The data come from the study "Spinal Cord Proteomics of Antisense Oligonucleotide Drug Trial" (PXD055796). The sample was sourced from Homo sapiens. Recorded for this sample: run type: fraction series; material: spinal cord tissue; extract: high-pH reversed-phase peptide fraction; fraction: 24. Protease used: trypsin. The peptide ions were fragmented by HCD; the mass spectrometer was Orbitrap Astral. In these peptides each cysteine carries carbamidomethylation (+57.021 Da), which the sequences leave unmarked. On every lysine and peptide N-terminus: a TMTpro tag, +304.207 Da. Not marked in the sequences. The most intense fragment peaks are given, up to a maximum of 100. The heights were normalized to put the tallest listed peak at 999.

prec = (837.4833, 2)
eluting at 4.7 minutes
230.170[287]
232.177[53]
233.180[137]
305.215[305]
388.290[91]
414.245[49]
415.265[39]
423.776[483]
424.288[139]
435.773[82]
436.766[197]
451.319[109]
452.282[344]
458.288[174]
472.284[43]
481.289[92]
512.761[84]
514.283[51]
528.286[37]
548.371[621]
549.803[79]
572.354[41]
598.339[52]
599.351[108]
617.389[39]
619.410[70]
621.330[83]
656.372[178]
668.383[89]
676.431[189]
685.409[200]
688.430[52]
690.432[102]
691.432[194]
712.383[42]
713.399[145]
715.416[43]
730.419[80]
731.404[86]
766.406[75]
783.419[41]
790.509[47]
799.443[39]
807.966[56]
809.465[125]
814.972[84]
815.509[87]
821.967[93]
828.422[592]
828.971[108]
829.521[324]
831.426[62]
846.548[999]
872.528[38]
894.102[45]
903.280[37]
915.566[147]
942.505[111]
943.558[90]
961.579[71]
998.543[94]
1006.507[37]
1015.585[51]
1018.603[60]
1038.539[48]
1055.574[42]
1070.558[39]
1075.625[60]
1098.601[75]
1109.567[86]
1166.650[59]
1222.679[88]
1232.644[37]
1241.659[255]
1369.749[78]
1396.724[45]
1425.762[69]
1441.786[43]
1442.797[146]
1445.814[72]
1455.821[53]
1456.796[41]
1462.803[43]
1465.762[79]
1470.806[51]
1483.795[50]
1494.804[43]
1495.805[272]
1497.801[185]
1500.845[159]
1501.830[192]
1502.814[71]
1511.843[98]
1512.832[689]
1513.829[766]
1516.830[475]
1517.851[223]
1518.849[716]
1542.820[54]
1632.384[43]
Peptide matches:
#1 FFGGDR(+14.02)GAPK (90%)
Formula: C65[13C]14H122N16[15N]4O19 | Monoisotopic mass: 1672.9546 Da | Precursor mass error: -1.5 ppm | Bonds covered: 9 of 9 | From protein: Myelin basic protein (MBP, P02686) | Taxon: Homo sapiens | Neutral mass: 1672.952 Da | Stretches of unproven order: none
Assigned peaks:
  846.548 y5
  548.371 y2
  828.422 b5
  423.776 y5++
  452.282 b1
  829.521 y5-NH3
  305.215 whole tag
  676.431 y4
  656.372 b3
  713.399 b4
  424.288 a1
  451.319 y1
  828.971 parent-NH3++
  599.351 b2
  998.543 b6
  481.289 y6++
  943.558 y6-H2O
  1222.679 y9
  1109.567 b8-NH3
  961.579 y6
  619.410 y3
  1075.625 y8
  1018.603 y7
  1038.539 b7-NH3
  472.284 y6-H2O++
  1055.574 b7
  415.265 y5-NH3++
  528.286 b7++